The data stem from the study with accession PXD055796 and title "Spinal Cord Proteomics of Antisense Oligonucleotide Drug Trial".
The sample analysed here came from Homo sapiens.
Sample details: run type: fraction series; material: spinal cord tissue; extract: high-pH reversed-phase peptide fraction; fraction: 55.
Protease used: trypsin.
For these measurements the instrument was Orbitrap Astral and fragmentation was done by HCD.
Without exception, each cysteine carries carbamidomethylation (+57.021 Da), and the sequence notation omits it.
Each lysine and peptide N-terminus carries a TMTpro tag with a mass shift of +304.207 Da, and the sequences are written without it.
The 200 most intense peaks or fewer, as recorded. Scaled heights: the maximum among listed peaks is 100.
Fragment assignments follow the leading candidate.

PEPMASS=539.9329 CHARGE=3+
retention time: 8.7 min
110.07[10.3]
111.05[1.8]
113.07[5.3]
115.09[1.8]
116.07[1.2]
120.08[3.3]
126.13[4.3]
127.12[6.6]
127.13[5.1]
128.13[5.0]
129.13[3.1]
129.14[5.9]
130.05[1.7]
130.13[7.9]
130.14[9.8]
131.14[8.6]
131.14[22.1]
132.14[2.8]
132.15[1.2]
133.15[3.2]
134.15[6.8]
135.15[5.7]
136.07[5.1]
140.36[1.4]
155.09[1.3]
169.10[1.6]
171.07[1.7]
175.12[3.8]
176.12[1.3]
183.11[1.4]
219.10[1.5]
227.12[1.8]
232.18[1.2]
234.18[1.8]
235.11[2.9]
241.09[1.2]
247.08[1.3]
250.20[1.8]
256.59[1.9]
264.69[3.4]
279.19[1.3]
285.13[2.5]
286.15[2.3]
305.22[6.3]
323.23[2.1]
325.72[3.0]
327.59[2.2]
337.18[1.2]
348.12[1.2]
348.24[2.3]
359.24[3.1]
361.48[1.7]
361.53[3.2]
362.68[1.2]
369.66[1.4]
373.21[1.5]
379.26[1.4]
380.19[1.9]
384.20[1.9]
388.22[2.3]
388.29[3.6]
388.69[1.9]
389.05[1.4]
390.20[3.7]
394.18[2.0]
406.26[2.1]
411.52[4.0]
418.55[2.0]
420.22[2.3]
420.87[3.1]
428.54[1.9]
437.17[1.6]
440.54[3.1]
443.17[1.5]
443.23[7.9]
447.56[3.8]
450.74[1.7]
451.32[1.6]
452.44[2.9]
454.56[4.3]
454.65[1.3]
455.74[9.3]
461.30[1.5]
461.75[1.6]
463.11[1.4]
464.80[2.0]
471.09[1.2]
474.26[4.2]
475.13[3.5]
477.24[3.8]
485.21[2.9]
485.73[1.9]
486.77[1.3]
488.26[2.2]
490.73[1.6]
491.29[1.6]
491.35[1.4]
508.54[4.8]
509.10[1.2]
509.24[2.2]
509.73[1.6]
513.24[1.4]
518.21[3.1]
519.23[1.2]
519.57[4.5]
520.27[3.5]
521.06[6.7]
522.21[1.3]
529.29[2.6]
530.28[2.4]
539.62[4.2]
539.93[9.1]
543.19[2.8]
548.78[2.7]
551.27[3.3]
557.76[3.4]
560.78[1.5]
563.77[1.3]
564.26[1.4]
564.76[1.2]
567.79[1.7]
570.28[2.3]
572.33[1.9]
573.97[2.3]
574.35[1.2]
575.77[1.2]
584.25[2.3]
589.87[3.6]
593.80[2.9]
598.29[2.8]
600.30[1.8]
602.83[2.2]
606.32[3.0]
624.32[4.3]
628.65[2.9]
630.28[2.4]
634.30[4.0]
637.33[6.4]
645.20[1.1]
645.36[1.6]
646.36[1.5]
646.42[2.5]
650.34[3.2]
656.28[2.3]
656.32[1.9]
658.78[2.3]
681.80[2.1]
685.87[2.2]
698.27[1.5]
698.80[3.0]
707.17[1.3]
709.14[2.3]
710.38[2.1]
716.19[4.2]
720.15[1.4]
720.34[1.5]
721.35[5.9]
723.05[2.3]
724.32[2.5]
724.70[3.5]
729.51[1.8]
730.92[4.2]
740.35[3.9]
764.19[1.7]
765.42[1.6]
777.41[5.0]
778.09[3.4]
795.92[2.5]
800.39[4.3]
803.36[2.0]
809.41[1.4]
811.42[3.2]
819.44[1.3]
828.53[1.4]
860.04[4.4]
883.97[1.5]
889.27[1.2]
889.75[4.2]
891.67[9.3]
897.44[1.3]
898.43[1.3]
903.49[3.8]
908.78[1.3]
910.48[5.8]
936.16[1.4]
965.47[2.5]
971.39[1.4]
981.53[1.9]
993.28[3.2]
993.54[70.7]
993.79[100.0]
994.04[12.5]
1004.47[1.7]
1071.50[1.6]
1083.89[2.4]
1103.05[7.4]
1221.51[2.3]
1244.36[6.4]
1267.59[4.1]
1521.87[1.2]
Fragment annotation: [(175.12, "y1 +R"), (359.24, "y3 +IA"), (474.26, "y4 +D"), (637.33, "y5 +Y"), (800.39, "y6 +Y"), (897.44, "y7 +P"), (564.26, "y9 2+ +DD"), (491.29, "b1 +W"), (606.32, "b2 +D"), (721.35, "b3 +D"), (539.93, "precursor 3+"), (136.07, "imm(Y)"), (305.22, "cleaved tag"), (126.13, "reporter ion"), (127.12, "reporter ion"), (127.13, "reporter ion"), (128.13, "reporter ion"), (129.13, "reporter ion"), (129.14, "reporter ion"), (130.13, "reporter ion"), (130.14, "reporter ion"), (131.14, "reporter ion"), (131.14, "reporter ion"), (132.14, "reporter ion"), (132.15, "reporter ion"), (133.15, "reporter ion"), (134.15, "reporter ion"), (135.15, "reporter ion"), (176.12, "y1 M+1"), (564.76, "y9 2+ M+1")]
Suggested sequence: WDDPYYDIAR
Probability: 90%
Other possibilities: n/a
Mods: only the fixed ones
Chemical formula: C69[13C]7H105N15[15N]2O22
Calculated mass: 1616.7796 Da
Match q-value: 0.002
Taxon: Homo sapiens
Order not fixed by the main ion series: I8-A9